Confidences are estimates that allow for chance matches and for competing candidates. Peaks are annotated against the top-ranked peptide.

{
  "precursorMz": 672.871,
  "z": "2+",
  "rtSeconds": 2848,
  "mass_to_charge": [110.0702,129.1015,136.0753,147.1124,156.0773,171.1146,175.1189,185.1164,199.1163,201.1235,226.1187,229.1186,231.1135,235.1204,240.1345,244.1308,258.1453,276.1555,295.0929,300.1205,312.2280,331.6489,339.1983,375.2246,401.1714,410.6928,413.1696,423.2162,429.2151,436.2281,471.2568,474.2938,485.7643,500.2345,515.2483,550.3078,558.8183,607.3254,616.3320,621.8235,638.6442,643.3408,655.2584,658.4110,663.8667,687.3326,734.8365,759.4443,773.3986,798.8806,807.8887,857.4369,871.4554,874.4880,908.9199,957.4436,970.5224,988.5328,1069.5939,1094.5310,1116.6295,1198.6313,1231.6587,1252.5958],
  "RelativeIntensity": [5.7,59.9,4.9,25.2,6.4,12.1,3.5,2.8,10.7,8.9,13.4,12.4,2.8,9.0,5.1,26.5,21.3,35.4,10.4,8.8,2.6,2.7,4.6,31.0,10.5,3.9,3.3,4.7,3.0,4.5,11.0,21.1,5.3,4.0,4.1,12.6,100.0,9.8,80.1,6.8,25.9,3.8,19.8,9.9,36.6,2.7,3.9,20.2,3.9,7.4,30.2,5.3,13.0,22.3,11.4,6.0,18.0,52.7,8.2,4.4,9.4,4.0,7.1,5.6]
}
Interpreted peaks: 147.1124 y1 +K, 276.1555 y2 +E, 375.2246 y3 +V, 474.2938 y4 +V, 658.4110 y6 +AI, 874.4880 y8 +DT, 988.5328 y9 +N, 1116.6295 y10 +K, 558.8183 y10++, 1231.6587 y11 +D, 616.3320 y11++, 229.1186 b2 +ID, 471.2568 b4 +KN, 687.3326 b6 +DT, 871.4554 b8 +AI, 436.2281 b8++, 970.5224 b9 +V, 485.7643 b9++, 1069.5939 b10 +V, 1198.6313 b11 +E, 129.1015 y1-H2O, 258.1453 y2-H2O, 550.3078 y10-NH3++, 607.3254 y11-H2O++, 201.1235 a2, 663.8667 precursor-H2O++, 244.1308 internal DK, 312.2280 internal IVV
Best candidate: IDKNDTAIVVEK, probability 99%
Theoretical neutral mass: 1343.7296 Da | Intensity explained: 69% | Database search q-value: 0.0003 | Protein's organism: Heligmosomoides polygyrus | Order taken from the database: D5-T6, A7-I8

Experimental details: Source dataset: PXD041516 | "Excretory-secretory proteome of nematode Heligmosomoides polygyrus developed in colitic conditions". Source species: Heligmosomoides polygyrus bakeri. Conditions of this sample: material: excretory-secretory products; time: L4 stage (6 days post infection). Protein digestion was performed with trypsin. Instrument for these spectra: LTQ Orbitrap Elite.